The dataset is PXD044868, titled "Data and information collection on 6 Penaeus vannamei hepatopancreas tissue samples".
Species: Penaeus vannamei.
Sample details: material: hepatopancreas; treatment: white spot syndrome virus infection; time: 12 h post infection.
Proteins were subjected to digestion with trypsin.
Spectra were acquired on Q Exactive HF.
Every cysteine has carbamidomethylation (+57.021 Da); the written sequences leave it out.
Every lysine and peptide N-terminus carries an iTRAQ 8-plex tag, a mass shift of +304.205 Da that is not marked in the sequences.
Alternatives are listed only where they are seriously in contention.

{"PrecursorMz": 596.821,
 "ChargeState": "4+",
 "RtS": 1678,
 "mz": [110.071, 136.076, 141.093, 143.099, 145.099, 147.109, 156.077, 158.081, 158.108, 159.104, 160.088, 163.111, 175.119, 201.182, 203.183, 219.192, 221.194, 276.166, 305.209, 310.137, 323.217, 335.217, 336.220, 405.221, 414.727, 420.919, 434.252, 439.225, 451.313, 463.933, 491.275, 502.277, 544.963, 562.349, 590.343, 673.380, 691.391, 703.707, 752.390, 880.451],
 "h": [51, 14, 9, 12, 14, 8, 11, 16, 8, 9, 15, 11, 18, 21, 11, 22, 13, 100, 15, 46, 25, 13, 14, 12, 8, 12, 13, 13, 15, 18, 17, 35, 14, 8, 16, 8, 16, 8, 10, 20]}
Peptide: EGVTHKEN[Deamidated]QFTIDTR (prob. 0.80) or EGVTHKENQFTIDTR via the M+1 peak (prob. 0.10)
Neutral mass: 2383.255 Da
Labelled peaks for the first candidate: 110.07 (H immonium), 175.12 (y1), 276.17 (y2), 305.21 (cleaved tag), 414.73 (b5^2+), 420.92 (b6^3+), 434.25 (b1), 463.93 (b7^3+), 491.28 (b2), 502.28 (b8^3+), 544.96 (b9^3+), 562.35 (a3), 590.34 (b3), 673.38 (b4-H2O), 691.39 (b4), 703.71 (b13^3+), 752.39 (y6), 880.45 (y7)